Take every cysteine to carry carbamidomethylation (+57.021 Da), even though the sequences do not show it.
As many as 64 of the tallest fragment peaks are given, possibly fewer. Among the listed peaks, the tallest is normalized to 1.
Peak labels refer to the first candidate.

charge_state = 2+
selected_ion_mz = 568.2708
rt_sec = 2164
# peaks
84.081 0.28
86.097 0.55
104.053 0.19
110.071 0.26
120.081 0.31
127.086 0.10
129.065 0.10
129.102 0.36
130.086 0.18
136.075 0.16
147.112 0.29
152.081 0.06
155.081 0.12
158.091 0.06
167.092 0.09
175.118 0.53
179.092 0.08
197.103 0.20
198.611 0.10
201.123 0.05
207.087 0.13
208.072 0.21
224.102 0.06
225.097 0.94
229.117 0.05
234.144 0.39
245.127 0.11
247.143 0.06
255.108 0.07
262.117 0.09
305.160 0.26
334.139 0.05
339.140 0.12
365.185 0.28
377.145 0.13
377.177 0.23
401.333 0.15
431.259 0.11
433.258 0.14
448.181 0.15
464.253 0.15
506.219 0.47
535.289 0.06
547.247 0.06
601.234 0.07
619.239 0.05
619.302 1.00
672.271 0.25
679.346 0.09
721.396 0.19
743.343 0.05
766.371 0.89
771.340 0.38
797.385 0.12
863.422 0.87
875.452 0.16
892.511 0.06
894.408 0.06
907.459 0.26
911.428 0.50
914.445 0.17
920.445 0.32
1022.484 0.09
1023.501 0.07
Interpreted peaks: immonium L/I = 86.097, immonium F = 120.081, b2 = 129.065, y1-NH3 = 158.091, y1 = 175.118, b4-H2O = 255.108, y3 = 377.177, y4 = 506.219, y5 = 619.302, y6 = 766.371, y7 = 863.422, y8 = 920.445
Best candidate: AGSGPFLESDR (almost certain)
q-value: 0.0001
Source protein: Titin (A0A5K4F423)
Neutral mass: 1134.527 Da
Order taken from the database: A1-G2, S9-D10

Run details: The sample is from Schistosoma mansoni. The sample: material: esophageal fragment of adult worm; time: adult, 45 days after mouse infection. The proteins were cleaved with trypsin. The mass spectrometer was Q Exactive HF.